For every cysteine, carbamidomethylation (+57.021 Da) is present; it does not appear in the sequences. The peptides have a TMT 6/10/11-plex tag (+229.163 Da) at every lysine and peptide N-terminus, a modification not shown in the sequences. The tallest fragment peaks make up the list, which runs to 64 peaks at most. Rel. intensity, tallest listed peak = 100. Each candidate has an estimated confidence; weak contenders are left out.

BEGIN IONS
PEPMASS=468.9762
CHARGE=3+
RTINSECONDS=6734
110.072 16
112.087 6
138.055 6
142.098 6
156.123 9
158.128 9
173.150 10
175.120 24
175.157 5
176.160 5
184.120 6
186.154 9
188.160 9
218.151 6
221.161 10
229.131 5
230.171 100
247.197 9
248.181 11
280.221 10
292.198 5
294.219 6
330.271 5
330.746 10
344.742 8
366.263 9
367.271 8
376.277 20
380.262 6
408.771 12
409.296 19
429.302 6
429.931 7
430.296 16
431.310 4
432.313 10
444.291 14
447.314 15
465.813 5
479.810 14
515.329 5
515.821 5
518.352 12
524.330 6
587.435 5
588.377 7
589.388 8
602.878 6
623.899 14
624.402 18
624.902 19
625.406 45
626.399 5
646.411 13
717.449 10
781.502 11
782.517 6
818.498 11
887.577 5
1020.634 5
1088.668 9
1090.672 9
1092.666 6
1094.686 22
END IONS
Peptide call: KTAGAAAK [99%]
Modifications: only the fixed ones
Calculated monoisotopic mass: 1403.9069 Da
Mass error: -0.1 ppm
Share of listed intensity explained: 37%
Bond coverage: 7 of 7
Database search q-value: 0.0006
Neutral mass: 1403.907 Da
Ions assigned: 230.17 = cleaved tag, 294.22 = b(1)(2+), 344.74 = b(2)(2+), 376.28 = y(1), 380.26 = b(3)(2+), 408.77 = b(4)(2+), 429.30 = y(2)-18, 444.29 = b(5)(2+), 447.31 = y(2), 479.81 = b(6)(2+), 515.33 = b(7)(2+), 518.35 = y(3), 587.44 = b(1), 589.39 = y(4), 646.41 = y(5), 717.45 = y(6), 818.50 = y(7), 887.58 = b(5)

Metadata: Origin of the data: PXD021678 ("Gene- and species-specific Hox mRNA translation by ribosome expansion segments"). Organism of origin: Mus musculus. Sample conditions: strain: C3H/10T1/2; material: cell lysate; extract: 4xS1m aptamer RNA pulldown, RNase A eluate. Protease: trypsin. The spectra come from LTQ Orbitrap Elite, and fragmentation was by HCD.